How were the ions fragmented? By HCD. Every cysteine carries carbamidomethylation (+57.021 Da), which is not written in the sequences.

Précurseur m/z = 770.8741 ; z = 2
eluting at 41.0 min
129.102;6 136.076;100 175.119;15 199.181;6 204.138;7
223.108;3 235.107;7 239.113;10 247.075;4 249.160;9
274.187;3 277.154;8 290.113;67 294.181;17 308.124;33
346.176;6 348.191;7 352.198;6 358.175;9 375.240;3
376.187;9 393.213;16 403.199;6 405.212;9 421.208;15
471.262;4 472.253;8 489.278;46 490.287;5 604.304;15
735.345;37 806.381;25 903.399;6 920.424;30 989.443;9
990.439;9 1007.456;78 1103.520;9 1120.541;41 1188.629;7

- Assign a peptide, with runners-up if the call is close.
  GSYLLSNAMDNTVR
Assignment confidence: 99%
Other possibilities: n/a

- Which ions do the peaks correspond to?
  175.119: y1, 274.187: y2, 489.278: y4, 604.304: y5, 735.345: y6, 806.381: y7, 920.424: y8, 1007.456: y9, 1120.541: y10, 308.124: b3, 421.208: b4, 472.253: y4-NH3, 903.399: y8-NH3, 989.443: y9-H2O, 990.439: y9-NH3, 1103.520: y10-NH3, 290.113: b3-H2O, 403.199: b4-H2O, 393.213: a4, 247.075: int. MD, 249.160: int. YL-CO, 277.154: int. YL, 136.076: immonium Y

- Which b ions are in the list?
  b3 and b4.